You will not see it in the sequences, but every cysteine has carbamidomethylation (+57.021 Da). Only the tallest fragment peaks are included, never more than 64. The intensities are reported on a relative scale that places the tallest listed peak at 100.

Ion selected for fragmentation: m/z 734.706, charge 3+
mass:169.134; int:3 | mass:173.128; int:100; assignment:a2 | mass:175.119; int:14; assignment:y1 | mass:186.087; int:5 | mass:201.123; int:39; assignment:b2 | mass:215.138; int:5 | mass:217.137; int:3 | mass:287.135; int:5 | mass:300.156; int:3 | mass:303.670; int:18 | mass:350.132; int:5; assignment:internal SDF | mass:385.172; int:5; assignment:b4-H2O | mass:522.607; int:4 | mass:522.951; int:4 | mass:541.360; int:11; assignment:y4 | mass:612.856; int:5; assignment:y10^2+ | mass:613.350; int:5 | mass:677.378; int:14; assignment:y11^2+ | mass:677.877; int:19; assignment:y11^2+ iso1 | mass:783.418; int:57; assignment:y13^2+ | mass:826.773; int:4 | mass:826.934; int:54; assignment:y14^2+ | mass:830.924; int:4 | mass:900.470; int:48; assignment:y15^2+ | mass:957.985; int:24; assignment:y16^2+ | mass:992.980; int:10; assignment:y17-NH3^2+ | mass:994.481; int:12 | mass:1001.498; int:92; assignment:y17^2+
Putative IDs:
  SLSDFSPDEVVEQVEPLRR, probability 99%
Calculated mass: 2201.0964 Da; Share of listed intensity explained: 87%; Bond coverage: 9 of 18; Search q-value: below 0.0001; Neutral mass: 2201.096 Da; Order not fixed by the main ion series: S1-L2, P7-D8, V10-E15, P16-R18

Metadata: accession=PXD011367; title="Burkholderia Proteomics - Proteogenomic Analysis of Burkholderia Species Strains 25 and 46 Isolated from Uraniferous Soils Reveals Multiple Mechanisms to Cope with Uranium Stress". Sample source (organism): Burkholderia sp. H5.7(2011). Experimental condition: strain: SRS-46; genome: SAMN08567954; material: cells; treatment: uranyl nitrate; dose: 1000 µM uranium; time: 1 day; medium: 4 M medium with 0.04% yeast extract. For digestion, trypsin was used. Mass spectrometer: Q Exactive.